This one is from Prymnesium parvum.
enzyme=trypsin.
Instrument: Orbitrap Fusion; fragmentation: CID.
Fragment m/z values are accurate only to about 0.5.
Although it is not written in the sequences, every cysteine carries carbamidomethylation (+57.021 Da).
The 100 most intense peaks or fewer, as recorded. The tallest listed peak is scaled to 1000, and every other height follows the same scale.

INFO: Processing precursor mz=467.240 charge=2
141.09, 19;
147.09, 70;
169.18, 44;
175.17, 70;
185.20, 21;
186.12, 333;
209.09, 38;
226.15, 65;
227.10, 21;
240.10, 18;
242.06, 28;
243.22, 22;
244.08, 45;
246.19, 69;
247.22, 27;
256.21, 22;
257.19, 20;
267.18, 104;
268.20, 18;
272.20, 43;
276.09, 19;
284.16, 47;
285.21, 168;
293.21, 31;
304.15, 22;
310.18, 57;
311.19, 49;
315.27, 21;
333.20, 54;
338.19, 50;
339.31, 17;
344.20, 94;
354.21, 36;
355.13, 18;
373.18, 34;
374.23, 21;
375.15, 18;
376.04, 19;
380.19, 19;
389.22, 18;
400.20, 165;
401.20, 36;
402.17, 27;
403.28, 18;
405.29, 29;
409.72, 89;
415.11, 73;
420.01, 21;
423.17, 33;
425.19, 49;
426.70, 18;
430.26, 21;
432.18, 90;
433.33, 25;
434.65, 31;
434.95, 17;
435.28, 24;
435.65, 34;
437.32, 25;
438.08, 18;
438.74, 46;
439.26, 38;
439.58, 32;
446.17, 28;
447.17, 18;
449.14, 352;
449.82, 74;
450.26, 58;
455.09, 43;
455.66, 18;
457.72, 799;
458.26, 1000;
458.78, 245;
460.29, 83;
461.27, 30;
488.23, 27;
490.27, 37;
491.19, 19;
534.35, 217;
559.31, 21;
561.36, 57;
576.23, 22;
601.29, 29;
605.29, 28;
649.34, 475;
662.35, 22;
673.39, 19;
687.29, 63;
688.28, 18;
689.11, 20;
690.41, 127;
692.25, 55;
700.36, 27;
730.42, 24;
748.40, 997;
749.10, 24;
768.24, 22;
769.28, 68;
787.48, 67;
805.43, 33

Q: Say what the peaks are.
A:
| m/z | ion |
|---|---|
| 147.09 | y1 |
| 169.18 | b2-17 |
| 186.12 | b2 |
| 267.18 | b3-18 |
| 285.21 | b3 |
| 333.20 | y2 |
| 400.20 | b4 |
| 401.20 | b4 13C |
| 458.26 | parent-18^2+ |
| 534.35 | y4 |
| 601.29 | b6 |
| 649.34 | y5 |
| 730.42 | y6-18 |
| 748.40 | y6 |
| 787.48 | b7 |

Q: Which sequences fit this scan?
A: GKVDSNWK 0.99

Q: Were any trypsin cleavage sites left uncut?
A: 1, C-terminal to K2.

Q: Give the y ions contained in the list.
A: y1, y2, y4, y5 and y6.